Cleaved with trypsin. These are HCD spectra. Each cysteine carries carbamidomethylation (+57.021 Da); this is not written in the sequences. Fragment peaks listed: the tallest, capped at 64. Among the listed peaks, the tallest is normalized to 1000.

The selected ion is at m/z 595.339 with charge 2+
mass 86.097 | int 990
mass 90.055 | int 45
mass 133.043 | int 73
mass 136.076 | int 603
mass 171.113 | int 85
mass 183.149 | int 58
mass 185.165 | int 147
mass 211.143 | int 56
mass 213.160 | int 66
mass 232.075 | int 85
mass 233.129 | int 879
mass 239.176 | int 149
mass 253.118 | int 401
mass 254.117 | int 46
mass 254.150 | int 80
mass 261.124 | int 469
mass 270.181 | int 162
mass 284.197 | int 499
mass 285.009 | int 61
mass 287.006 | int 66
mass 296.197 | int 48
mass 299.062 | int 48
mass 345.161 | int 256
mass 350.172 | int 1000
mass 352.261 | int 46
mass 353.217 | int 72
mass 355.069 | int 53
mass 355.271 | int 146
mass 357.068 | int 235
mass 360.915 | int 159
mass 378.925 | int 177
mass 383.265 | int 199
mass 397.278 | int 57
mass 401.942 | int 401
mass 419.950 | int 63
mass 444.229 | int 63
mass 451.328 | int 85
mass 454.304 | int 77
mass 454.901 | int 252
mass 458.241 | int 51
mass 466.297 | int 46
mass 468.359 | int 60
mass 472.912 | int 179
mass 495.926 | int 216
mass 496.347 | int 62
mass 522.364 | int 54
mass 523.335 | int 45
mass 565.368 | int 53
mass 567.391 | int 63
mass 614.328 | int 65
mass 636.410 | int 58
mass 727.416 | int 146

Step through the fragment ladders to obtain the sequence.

The uncharged mass of the precursor at m/z 595.339 (2+) is 1188.663 Da.

y series, C-terminal residue first, counted from water plus a proton (19.018):
y1 90.055: +71.037 = A
y2 253.118: +163.063 = Y
y3 350.172: +97.054 = P
The gap from the last y ion to the whole peptide (MH+) is 839.50, which corresponds to residues not identified by this step

b ladder, read from the N-terminal end, beginning with a proton (1.007):
b2 171.113: +170.106 = perhaps A + V, or G + L/I (order unknown)
b3 284.197: +113.084 = L/I
b4 383.265: +99.068 = V
b5 496.347: +113.082 = L/I
b6 567.391: +71.044 = A
b7 727.416: +160.025 = C(+57.02)

From b 727.416, y 350.172 and the neutral mass: 113.09 = L/I

Combined: (170.106 Da)LVLACLPYA. These steps give only the mass of each gap. Each L may be isoleucine.

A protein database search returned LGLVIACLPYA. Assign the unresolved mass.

- LG: calculated 170.106, observed 170.106
Peptide mass: 1188.658 Da (calculated).

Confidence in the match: firm
Explained peaks: 350.172 y3; 86.097 imm L/I; 233.129 int PY-CO; 136.076 imm Y; 284.197 b3; 261.124 int PY; 253.118 y2; 345.161 int IAC; 383.265 b4; 270.181 int GLV; 185.165 int LV-CO; 727.416 b7; 355.271 a4; 232.075 int AC; 171.113 b2; 133.043 imm C(cam); 213.160 int LV; 567.391 b6; 444.229 int VIAC; 496.347 b5; 183.149 int LP-CO; 397.278 int LVIA; 211.143 int LP; 458.241 int IACL; 90.055 y1